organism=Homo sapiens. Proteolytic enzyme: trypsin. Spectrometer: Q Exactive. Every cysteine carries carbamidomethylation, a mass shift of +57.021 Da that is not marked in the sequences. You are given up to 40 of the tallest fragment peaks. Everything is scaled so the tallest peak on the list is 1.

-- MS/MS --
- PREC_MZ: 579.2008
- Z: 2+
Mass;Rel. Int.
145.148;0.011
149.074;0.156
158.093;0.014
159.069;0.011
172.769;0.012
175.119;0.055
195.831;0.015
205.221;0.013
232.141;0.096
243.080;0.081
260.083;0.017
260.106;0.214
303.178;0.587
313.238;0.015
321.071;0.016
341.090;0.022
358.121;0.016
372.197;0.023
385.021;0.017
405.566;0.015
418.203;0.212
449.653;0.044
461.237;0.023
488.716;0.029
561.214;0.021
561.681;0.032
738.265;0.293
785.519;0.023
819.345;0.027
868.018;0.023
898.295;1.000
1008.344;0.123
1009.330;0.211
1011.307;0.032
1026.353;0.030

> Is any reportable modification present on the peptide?
None.

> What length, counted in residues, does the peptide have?
It contains 9 residues.

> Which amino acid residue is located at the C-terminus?
Arginine (R)

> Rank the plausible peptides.
MQCCCDAGR, very high, 99%

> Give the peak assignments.
175.119 [y1] | 232.141 [y2] | 303.178 [y3] | 418.203 [y4] | 738.265 [y6] | 898.295 [y7] | 449.653 [y7++] | 1026.353 [y8] | 260.106 [b2] | 158.093 [y1-NH3] | 561.214 [y5-NH3] | 1008.344 [y8-H2O] | 1009.330 [y8-NH3] | 243.080 [b2-NH3] | 321.071 [internal CC]

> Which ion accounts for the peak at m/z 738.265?
Ion y6 is the peak at m/z 738.265: the last 6 residues (CCDAGR), charge 1+.

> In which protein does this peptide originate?
Fibrillin-1 (FBN1, P35555), residues 356 to 364.

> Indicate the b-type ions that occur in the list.
b2.

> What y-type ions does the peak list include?
y1, y2, y3, y4, y6, y7 and y8.